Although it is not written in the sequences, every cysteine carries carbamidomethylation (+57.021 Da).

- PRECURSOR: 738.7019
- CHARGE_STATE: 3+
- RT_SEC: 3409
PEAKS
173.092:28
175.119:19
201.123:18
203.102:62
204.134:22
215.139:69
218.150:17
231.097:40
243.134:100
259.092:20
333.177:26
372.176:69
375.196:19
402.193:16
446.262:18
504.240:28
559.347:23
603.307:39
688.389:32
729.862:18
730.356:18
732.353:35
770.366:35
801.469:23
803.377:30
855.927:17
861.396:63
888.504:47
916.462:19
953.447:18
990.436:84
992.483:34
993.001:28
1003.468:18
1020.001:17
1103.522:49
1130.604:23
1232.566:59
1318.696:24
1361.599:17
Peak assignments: a2 at 203.102; y8 at 888.504; b2 at 231.097; y6 at 688.389; y3 at 333.177; y14 at 1318.696; y12 at 1130.604; y7 at 801.469; y5 at 559.347; y2 at 204.134; y4 at 446.262
Likeliest peptide: TEDQVSHVSTGGGASLELLEGK (90%)
Modified residues: none; Precursor error: +1.2 ppm; Bonds covered: 10 of 21; Source protein: Phosphoglycerate kinase (A0A7M7LML8); Residues: 436-457; Species: Nasonia vitripennis; Observed mass: 2213.084 Da
Probable second peptide in the scan: IEELEEEVEAER (2+), giving y1 at 175.119; b2 at 243.134; b3 at 372.176; y3 at 375.196; y4 at 504.240; y5 at 603.307; y6 at 732.353; y7 at 861.396; y8 at 990.436; y9 at 1103.522; y10 at 1232.566; y11 at 1361.599

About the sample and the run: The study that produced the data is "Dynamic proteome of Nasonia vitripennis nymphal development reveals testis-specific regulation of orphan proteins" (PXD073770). In terms of species, the sample is from Nasonia vitripennis. The peptides result from digestion with trypsin. Instrument | Q Exactive HF.